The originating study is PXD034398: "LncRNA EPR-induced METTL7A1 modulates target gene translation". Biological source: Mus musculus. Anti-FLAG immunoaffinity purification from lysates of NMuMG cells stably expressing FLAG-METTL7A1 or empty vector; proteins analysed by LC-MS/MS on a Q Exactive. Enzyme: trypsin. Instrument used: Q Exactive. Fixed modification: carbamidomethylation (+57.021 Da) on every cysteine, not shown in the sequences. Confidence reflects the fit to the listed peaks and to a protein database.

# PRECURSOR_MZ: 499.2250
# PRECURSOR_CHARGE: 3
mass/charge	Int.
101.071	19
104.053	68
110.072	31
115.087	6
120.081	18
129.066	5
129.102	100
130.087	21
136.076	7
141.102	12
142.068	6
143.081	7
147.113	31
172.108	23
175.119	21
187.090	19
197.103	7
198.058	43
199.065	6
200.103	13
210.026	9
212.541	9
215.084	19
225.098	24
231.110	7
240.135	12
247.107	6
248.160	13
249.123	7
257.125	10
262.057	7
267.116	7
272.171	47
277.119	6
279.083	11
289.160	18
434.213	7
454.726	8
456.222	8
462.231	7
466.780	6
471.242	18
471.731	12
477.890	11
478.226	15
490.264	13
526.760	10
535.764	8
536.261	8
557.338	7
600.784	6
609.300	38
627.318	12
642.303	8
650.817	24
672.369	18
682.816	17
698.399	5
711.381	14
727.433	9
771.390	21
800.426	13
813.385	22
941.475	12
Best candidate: MM[Oxidation]FEKGEHNQTK [0.95]
Modified residues: oxidation on M2
Chemical formula: C62H98N18O21S2
Monoisotopic mass: 1494.6595 Da
Error: -4.2 ppm
Bonds covered: 9 of 11
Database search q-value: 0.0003
Measured neutral mass: 1494.653 Da
Order not shown by the fragments: G6-E7, N9-Q10
Ion assignments: 101.07 imm. Q, 104.05 imm. M, 110.07 imm. H, 120.08 imm. F, 129.10 y1-H2O, 130.09 y1-NH3, 147.11 y1, 215.08 b2-CH4SO, 248.16 y2, 279.08 b2, 462.23 int FEKG, 471.24 y8^2+, 477.89 parent-CH4SO^3+, 478.23 parent-CH4SO^3+ isotope, 490.26 y4, 526.76 y9-H2O^2+, 535.76 y9^2+, 536.26 y9^2+ isotope, 600.78 y10-NH3^2+, 609.30 y10^2+, 627.32 y5, 650.82 y11-CH4SO^2+, 682.82 y11^2+, 813.39 y7, 941.48 y8